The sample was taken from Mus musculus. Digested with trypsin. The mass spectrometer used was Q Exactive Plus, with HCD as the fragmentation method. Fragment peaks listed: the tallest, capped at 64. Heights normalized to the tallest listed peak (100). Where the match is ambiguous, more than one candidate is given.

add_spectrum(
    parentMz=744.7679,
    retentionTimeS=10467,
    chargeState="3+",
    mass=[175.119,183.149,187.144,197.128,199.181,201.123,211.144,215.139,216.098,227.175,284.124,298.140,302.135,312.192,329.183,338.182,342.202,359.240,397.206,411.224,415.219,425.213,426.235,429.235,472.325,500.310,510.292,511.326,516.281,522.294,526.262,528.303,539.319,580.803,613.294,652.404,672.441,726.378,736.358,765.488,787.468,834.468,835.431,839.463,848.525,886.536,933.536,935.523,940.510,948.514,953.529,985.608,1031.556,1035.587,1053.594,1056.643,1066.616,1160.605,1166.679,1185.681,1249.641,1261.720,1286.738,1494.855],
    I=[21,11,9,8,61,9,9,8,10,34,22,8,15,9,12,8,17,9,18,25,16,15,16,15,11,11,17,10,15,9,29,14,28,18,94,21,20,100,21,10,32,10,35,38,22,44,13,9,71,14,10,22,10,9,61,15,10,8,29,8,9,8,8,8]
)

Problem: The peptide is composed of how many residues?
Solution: The peptide has 20 residues.

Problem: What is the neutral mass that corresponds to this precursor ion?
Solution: The calculation (m/z − 1.00728) × 3 returns 2231.282 Da.

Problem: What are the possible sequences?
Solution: LIDSVPLTNLLLTLLSTSYR
Probability: 99%

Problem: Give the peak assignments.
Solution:
ion	m/z
y1	175.119
y2	338.182
y3	425.213
y4	526.262
y5	613.294
y6	726.378
y7	839.463
y8	940.510
y9	1053.594
y10	1166.679
y13	1494.855
b2	227.175
b3	342.202
b4	429.235
b5	528.303
b9	953.529
b10	1066.616
y9-18	1035.587
b4-18	411.224
b5-18	510.292
b9-18	935.523
a2	199.181
a5	500.310
PL-28 internal	183.149
LT-28 internal	187.144
VP internal	197.128
LS internal	201.123
PL internal	211.144
LT internal	215.139
TN internal	216.098
DSV-18 internal	284.124
DSV internal	302.135
PLT internal	312.192
LTN internal	329.183
IDSV internal	415.219
PLTN internal	426.235
PLTNL internal	539.319
PLTNLL internal	652.404
Further peaks fit a co-eluting peptide: VHAELADVLTEAVVDSILAIR (3+), giving y3 359.240, y4 472.325, y6 672.441, b7 736.358, y7 787.468, b8 835.431, y8 886.536, b9 948.514, y9 985.608, y10 1056.643, y11 1185.681, b12 1249.641, y12 1286.738